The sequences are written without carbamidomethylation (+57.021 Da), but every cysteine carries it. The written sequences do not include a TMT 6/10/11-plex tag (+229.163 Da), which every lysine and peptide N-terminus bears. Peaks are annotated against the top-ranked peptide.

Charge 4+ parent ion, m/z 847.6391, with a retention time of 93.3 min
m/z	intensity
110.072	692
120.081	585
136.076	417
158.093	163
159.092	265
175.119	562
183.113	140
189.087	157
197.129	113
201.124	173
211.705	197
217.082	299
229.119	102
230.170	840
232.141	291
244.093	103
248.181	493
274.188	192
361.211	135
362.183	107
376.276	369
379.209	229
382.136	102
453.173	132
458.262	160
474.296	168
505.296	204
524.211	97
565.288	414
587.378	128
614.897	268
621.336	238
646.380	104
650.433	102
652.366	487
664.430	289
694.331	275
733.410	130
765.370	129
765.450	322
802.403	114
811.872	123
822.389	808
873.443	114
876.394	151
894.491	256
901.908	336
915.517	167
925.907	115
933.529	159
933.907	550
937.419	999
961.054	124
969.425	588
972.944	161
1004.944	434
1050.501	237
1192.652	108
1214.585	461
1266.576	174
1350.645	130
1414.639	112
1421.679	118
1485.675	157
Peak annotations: 175.119: y1 | 232.141: y2 | 379.209: y3 | 565.288: y4 | 694.331: y5 | 765.370: y6 | 822.389: y7 | 937.419: y8 | 1050.501: y9 | 1266.576: y11 | 505.296: b3 | 652.366: b4 | 765.450: b5 | 894.491: b6 | 1414.639: b10 | 1485.675: b11 | 811.872: b12(2+) | 876.394: b13(2+) | 933.907: b14(2+) | 969.425: b15(2+) | 1004.944: b16(2+) | 158.093: y1-NH3 | 362.183: y3-NH3 | 1350.645: b10-CH4SO | 1421.679: b11-CH4SO | 183.113: int(IS-H2O) | 189.087: int(SE-CO) | 201.124: int(IS) | 217.082: int(SE) | 229.119: int(LD) | 244.093: int(DGA) | 382.136: int(HED) | 453.173: int(EDAH) | 110.072: H immonium | 120.081: F immonium | 159.092: W immonium | 230.170: intact tag
Likeliest peptide: GFAFIEM[+15.9949]EEDAHEDAAISELDGAEWFGR
Conf.: 0.99
Molecular formula: C147[13C]4H216N35[15N]O51S
Bond coverage: 21 of 27
Observed mass: 3386.527 Da

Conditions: The sample was taken from Synechococcus elongatus PCC 7942 = FACHB-805. Sample conditions: strain: PCC 7942; method: TMT labelling, nanoLC-MS/MS Q Exactive HF-X, HCD DDA; mixed conditions: uninduced, 2 h induced, 4 h induced degron system (3 replicates each). The sample was digested using trypsin.